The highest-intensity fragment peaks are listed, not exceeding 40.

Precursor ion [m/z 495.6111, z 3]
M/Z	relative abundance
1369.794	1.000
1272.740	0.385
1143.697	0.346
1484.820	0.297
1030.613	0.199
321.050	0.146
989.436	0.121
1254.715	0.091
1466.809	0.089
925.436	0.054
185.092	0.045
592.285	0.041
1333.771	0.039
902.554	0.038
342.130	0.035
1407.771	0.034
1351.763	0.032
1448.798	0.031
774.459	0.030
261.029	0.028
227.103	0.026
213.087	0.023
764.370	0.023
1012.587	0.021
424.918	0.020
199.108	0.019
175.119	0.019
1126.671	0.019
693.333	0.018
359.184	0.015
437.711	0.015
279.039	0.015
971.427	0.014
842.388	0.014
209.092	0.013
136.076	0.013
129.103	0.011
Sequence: DPEIQKVKSRER
Posterior probability: 0.99
Alternatives: -
Elemental formula: C62H109N21O21
Calculated monoisotopic mass: 1483.8107 Da
Intensity explained: 74%
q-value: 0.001
Protein: Keratin, type II cytoskeletal 1 (KRT1, P04264)
Observed mass: 1483.811 Da
Residues whose order the peaks leave open: V7-E11
Fragment annotation:
175.119,y1+
774.459,y6+
902.554,y7+
1030.613,y8+
1143.697,y9+
1272.740,y10+
424.918,y10+++
1369.794,y11+
213.087,b2+
342.130,b3+
1126.671,y9-NH3+
185.092,a2+
1484.820,precursor+
199.108,int. PE-CO
209.092,int. PE-H2O
227.103,int. PE

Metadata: The sample was obtained from Escherichia coli. The proteins had been digested by Asp-N. Recorded on Orbitrap Exploris 480.